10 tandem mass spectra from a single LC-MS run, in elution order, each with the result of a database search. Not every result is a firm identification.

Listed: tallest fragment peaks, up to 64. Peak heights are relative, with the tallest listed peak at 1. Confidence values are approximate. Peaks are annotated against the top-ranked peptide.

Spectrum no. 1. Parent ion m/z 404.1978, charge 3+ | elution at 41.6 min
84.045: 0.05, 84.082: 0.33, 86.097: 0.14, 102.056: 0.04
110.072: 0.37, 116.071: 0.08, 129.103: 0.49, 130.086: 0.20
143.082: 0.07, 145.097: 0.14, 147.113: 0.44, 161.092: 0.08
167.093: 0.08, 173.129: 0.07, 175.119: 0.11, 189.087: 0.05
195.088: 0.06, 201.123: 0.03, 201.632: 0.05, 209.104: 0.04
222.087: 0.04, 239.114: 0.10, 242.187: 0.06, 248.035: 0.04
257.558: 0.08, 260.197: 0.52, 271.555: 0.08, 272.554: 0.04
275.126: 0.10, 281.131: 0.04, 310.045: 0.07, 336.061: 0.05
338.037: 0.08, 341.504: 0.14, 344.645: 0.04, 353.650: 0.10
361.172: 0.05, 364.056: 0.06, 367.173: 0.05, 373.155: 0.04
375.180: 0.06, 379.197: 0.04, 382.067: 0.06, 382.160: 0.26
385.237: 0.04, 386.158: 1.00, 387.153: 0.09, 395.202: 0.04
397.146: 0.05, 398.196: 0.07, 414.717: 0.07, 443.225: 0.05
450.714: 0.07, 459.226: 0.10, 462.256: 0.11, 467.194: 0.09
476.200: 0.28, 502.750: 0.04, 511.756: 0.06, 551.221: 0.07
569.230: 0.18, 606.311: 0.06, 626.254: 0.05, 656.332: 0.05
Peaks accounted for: 147.113: y1 +K; 260.197: y2 +I; 462.256: y4 +SD; 656.332: y6 +GH; 379.197: y7++ +T; 414.717: y8++ +A; 511.756: y9++ +H[Carbamidomethyl]; 341.504: y9+++; 189.087: b2 +ST; 476.200: b9++; 129.103: y1-H2O; 130.086: y1-NH3; 242.187: y2-H2O; 502.750: y9-H2O++; 467.194: b9-H2O++; 161.092: a2; 398.196: parent-H2O+++; 367.173: int TH[Carbamidomethyl]A; 397.146: int GHSD; 84.082: immonium K-NH3; 86.097: immonium L/I; 110.072: immonium H
Proposed sequence: STH[Carbamidomethyl]ATGHSDIK [more likely than not, 65%]; STHATGH[Carbamidomethyl]SDIK [less likely, 10%]

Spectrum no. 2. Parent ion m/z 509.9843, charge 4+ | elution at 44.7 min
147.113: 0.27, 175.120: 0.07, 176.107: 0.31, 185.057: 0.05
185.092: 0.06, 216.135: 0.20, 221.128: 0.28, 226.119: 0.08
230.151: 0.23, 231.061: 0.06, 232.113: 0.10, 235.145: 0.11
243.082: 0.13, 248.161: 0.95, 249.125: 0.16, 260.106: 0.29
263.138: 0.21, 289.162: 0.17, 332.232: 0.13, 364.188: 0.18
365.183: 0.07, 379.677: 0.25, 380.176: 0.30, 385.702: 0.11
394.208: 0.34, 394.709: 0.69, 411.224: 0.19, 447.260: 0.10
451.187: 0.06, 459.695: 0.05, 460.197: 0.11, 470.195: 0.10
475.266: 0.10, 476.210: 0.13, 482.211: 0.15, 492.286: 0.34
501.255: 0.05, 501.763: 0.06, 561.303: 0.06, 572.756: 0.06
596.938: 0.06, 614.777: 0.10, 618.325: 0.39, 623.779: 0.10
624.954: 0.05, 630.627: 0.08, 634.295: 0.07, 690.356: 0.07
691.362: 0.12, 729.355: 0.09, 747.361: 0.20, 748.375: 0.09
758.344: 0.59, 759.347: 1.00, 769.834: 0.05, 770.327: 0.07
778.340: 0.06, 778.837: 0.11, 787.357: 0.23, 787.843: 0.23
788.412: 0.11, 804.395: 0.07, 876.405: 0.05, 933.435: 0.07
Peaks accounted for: 147.113: y1 +K; 332.232: y3 +GK; 447.260: y4 +N[Deamidated]; 618.325: y6 +GN; 747.361: y7 +E; 876.405: y8 +E; 596.938: y16+++; 630.627: y17+++ +T; 249.125: b2 +FT; 561.303: b5 +SKP; 804.395: b7 +QD; 933.435: b8 +E; 729.355: y7-H2O; 365.183: y7-H2O++; 778.340: y14-H2O++; 778.837: y14-NH3++; 787.357: b7-NH3; 572.756: b10-NH3++; 221.128: a2
Proposed sequence: FTSKPQDENNEEGNN[Deamidated]GKK [almost certain, 98%]
Elemental formula: C83H129N25O35; Mass error: -0.1 ppm; Bonds covered: 11 of 17; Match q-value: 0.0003; Source protein: Proteasome-interacting protein CIC1 (CIC1, P38779)

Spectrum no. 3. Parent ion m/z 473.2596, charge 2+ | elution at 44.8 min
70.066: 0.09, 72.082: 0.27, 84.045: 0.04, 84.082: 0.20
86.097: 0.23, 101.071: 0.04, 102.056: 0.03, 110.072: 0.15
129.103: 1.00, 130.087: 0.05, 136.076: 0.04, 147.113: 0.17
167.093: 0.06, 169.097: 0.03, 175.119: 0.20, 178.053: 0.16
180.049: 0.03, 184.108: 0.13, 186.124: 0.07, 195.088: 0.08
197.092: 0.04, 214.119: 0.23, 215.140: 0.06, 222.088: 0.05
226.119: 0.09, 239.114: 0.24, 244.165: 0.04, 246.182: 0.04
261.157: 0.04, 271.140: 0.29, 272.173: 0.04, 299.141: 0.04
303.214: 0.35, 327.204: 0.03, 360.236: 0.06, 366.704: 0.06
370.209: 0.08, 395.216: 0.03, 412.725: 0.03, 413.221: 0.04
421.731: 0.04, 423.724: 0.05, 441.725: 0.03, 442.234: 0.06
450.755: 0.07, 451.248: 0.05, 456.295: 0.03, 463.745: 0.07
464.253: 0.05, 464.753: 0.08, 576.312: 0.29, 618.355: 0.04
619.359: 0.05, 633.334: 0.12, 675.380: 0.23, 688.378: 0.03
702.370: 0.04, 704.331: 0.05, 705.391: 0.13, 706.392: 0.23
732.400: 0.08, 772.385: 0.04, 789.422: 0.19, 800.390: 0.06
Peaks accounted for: 175.119: y1 +R; 303.214: y2 +K; 576.312: y5 +GTD; 675.380: y6 +V; 789.422: y7 +N; 395.216: y7++; 271.140: b2 +[Carbamidomethyl]-VN; 370.209: b3 +V; 129.103: a1; 464.253: parent-H2O++; 186.124: int NV-CO; 214.119: int NV; 72.082: immonium V; 84.082: immonium K-NH3
Proposed sequence: [Carbamidomethyl]-VNVGTDKR [less likely, 30%]; VNVGTD[Carbamidomethyl]KR [less likely, 30%]; VNVGTDK[Carbamidomethyl]R [less likely, 10%]

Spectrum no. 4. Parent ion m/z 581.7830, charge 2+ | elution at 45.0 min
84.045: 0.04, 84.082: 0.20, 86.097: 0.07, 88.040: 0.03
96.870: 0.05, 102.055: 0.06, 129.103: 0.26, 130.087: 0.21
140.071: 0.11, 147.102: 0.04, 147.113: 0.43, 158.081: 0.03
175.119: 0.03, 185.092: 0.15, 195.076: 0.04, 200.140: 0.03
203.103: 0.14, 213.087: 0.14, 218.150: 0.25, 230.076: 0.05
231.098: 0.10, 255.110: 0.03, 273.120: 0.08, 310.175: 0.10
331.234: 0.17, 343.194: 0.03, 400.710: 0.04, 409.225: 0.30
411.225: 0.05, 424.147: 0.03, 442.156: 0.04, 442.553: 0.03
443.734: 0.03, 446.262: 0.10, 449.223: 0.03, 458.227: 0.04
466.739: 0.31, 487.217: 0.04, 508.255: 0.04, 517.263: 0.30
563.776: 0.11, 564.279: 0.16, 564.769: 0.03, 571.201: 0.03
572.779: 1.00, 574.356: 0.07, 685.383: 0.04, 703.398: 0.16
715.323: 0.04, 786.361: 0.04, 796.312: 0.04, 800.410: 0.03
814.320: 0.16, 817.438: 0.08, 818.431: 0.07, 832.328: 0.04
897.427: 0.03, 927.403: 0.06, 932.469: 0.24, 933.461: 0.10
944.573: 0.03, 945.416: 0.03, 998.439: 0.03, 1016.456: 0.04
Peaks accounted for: 147.113: y1 +K; 218.150: y2 +A; 331.234: y3 +I; 446.262: y4 +D; 574.356: y5 +K; 703.398: y6 +E; 817.438: y7 +N; 409.225: y7++; 932.469: y8 +N[Deamidated]; 466.739: y8++; 517.263: y9++ +T; 231.098: b2 +ET; 832.328: b7; 945.416: b8 +I; 1016.456: b9 +A; 129.103: y1-H2O; 130.087: y1-NH3; 200.140: y2-H2O; 685.383: y6-H2O; 343.194: y6-H2O++; 800.410: y7-NH3; 400.710: y7-NH3++; 458.227: y8-NH3++; 508.255: y9-H2O++; 213.087: b2-H2O; 442.156: b4-H2O; 571.201: b5-H2O; 814.320: b7-H2O; 927.403: b8-H2O; 998.439: b9-H2O; 102.055: a1; 203.103: a2; 572.779: parent-H2O++; 230.076: int N[Deamidated]N; 487.217: int N[Deamidated]NEK; 84.045: immonium E-H2O; 84.082: immonium K-NH3; 86.097: immonium L/I; 88.040: immonium D
Proposed sequence: ETN[Deamidated]NEKDIAK [more likely than not, 75%]; ETNN[Deamidated]EKDIAK [less likely, 20%]
Source protein: RNA polymerase-associated protein RTF1 (RTF1, P53064)

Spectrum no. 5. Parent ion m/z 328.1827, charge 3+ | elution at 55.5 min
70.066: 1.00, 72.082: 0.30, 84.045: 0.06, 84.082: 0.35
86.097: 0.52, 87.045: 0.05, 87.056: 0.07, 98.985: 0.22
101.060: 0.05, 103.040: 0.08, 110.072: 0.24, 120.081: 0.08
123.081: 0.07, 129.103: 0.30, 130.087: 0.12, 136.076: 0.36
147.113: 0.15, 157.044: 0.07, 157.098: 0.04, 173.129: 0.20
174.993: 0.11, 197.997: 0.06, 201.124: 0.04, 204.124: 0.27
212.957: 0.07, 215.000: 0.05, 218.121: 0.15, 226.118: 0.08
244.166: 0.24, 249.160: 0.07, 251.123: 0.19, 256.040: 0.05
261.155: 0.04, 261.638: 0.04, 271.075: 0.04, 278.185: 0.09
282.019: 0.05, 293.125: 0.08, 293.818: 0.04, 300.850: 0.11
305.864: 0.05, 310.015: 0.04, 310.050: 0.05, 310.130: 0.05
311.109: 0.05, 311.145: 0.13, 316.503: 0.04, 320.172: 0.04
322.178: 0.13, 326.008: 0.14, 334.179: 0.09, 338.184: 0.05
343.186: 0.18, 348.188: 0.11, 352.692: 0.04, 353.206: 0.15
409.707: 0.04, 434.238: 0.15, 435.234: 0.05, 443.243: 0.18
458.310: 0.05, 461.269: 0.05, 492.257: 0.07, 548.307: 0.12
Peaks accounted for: 147.113: y1 +K; 261.155: y2 +N; 348.188: y3 +S; 461.269: y4 +L; 548.307: y5 +S; 343.186: y6++ +H; 443.243: y8++ +SL; 435.234: b4; 218.121: b4++; 261.638: b5++ +S; 129.103: y1-H2O; 130.087: y1-NH3; 334.179: y6-H2O++; 434.238: y8-H2O++; 352.692: b7-H2O++; 409.707: b8-H2O++; 157.098: a2; 322.178: parent-H2O+++; 173.129: int SL-CO; 201.124: int SL; 320.172: int SLH-H2O; 338.184: int SLH; 70.066: immonium P; 84.082: immonium K-NH3; 86.097: immonium L/I; 87.056: immonium N; 110.072: immonium H
Proposed sequence: PSLHSLSNK [almost certain, 99%]
Elemental formula: C42H71N13O14; Mass error: +2.0 ppm; Bonds covered: 7 of 8; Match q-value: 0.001; Source protein: RNA polymerase-associated protein RTF1 (RTF1, P53064)

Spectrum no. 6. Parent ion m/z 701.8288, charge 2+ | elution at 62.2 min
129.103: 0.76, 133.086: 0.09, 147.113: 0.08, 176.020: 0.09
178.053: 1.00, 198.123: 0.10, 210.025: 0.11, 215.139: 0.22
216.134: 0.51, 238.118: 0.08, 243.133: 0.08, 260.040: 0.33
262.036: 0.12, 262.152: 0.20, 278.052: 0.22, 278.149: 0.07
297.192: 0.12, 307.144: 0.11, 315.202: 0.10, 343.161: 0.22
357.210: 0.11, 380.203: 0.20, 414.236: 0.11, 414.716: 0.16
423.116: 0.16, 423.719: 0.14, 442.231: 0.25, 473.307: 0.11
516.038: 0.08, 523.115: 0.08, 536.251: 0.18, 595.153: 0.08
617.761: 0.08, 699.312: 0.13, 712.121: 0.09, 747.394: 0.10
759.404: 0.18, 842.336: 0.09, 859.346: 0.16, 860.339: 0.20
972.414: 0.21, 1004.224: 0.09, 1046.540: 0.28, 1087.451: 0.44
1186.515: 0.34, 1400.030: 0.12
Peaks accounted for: 147.113: y1 +K; 307.144: y2 +C[Carbamidomethyl]; 536.251: y4 +TQ; 699.312: y5 +Y; 859.346: y6 +C[Carbamidomethyl]; 972.414: y7 +I; 1087.451: y8 +D; 1186.515: y9 +V; 216.134: b2 +SK; 315.202: b3 +V; 129.103: y1-H2O; 198.123: b2-H2O; 297.192: b3-H2O
Proposed sequence: SKVDIC[Carbamidomethyl]YTQC[Carbamidomethyl]K via the M+1 peak [almost certain, 99%]
Elemental formula: C58H96N16O20S2; Bonds covered: 8 of 10; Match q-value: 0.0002; Source protein: Anaphase-promoting complex subunit CDC16 (CDC16, P09798)

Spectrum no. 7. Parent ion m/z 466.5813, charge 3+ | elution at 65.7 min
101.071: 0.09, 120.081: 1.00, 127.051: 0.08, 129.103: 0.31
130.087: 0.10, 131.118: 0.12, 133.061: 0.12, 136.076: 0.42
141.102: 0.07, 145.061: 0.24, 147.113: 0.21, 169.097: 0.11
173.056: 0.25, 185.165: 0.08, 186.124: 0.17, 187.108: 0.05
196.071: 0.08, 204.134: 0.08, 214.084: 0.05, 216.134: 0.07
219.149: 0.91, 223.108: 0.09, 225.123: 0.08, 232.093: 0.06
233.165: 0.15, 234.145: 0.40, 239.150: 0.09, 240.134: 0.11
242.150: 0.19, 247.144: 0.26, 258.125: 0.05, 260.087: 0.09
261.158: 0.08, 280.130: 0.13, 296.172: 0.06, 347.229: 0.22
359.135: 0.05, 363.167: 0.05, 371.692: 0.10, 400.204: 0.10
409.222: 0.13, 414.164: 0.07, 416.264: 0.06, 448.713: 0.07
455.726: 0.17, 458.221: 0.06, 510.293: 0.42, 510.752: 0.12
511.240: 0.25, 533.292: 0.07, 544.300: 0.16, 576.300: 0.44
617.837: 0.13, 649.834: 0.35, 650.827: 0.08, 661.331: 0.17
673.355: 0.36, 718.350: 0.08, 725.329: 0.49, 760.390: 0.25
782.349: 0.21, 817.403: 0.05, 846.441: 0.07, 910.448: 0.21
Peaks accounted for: 147.113: y1 +K; 204.134: y2 +G; 725.329: y6; 363.167: y6++; 910.448: y7 +K[Carbamidomethyl]; 455.726: y7++; 576.300: y9++ +LQ; 649.834: y10++ +F; 247.144: b2 +VF; 129.103: y1-H2O; 130.087: y1-NH3; 186.124: y2-H2O; 187.108: y2-NH3; 661.331: y6-CH4SO; 511.240: y8-NH3++; 544.300: y9-CH4SO++; 617.837: y10-CH4SO++; 219.149: a2; 233.165: int FL-CO; 242.150: int LQ; 261.158: int FL; 101.071: immonium Q; 120.081: immonium F; 136.076: immonium Y
Proposed sequence: VFLQK[Carbamidomethyl]PYNM[Oxidation]GK [highly likely, 90%]
Elemental formula: C64H100N16O17S; Mass error: +3.4 ppm; Bonds covered: 6 of 10; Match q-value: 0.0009; Source protein: RNA polymerase-associated protein RTF1 (RTF1, P53064)

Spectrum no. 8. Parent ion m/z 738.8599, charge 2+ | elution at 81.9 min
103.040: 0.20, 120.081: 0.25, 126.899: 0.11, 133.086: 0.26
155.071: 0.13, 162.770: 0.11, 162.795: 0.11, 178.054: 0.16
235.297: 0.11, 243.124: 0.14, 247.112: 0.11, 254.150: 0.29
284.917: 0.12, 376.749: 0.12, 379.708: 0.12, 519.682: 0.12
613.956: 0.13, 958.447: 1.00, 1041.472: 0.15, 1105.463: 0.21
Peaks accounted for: 958.447: y7; 1105.463: y8 +M[Oxidation]; 254.150: b3-H2O
Proposed sequence: VTAVM[Oxidation]PYLC[Carbamidomethyl]YSR via the M+1 peak [about even, 60%]

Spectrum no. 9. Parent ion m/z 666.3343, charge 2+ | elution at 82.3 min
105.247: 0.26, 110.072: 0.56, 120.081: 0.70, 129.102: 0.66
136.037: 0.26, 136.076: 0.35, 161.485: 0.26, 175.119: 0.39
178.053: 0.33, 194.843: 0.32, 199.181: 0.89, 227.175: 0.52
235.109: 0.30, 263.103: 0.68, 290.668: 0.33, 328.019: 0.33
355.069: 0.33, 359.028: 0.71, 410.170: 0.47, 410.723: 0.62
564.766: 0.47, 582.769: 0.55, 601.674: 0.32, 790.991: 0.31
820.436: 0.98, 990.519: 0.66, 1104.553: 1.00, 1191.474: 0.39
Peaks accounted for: 175.119: y1 +R; 820.436: y7; 410.723: y7++; 263.103: b2 +DF; 410.170: b3 +F; 235.109: a2; 110.072: immonium H; 120.081: immonium F
Proposed sequence: DFFTPPSVQHR via the M+1 peak [more likely than not, 70%]

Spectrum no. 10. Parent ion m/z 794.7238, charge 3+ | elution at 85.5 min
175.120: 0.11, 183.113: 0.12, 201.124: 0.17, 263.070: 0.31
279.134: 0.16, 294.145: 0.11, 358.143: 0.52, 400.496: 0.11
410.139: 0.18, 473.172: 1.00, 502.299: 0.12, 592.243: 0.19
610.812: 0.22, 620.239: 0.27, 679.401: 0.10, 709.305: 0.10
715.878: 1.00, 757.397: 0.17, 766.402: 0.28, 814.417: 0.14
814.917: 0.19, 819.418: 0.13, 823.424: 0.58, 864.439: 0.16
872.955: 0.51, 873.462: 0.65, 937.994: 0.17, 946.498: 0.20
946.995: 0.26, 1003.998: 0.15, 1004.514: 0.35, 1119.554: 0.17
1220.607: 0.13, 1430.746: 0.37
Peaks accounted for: 175.120: y1 +R; 502.299: y4 +EVV; 819.418: y7 +TTD; 1119.554: y9 +DK[Carbamidomethyl]; 1220.607: y10 +T; 610.812: y10++; 1430.746: y12 +PL; 715.878: y12++; 766.402: y13++ +T; 823.424: y14++ +N; 872.955: y15++ +V; 946.498: y16++ +F; 1003.998: y17++ +D; 757.397: y13-H2O++; 814.417: y14-H2O++; 814.917: y14-NH3++; 864.439: y15-NH3++; 937.994: y16-NH3++; 358.143: b3-H2O; 473.172: b4-H2O; 620.239: b5-H2O; 201.124: a2; 263.070: int M[Oxidation]D; 410.139: int M[Oxidation]DF; 873.462: y15++ isotope; 946.995: y16++ isotope
Proposed sequence: EVM[Oxidation]DFVNTPLTDK[Carbamidomethyl]TTDEVVR [about even, 45%]; EVM[Oxidation]DFVNTPLTD[Carbamidomethyl]KTTDEVVR [less likely, 25%]

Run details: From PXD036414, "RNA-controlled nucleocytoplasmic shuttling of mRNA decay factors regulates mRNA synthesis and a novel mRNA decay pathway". The specimen is from Saccharomyces cerevisiae. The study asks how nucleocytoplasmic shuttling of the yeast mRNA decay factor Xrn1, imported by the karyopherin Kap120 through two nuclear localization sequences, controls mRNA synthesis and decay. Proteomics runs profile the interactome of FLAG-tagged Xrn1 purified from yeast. FLAG-tagged Xrn1 interactome affinity purified from yeast, separated by SDS-PAGE, in-gel trypsin digestion, LC-MS/MS on Q Exactive. Recorded for this sample: treatment: anti-FLAG pull-down (bait Xrn1-FLAG); extract: SDS-PAGE in-gel tryptic digest. Proteins were digested with trypsin. Peptides were fragmented with HCD and the spectra were recorded on Q Exactive.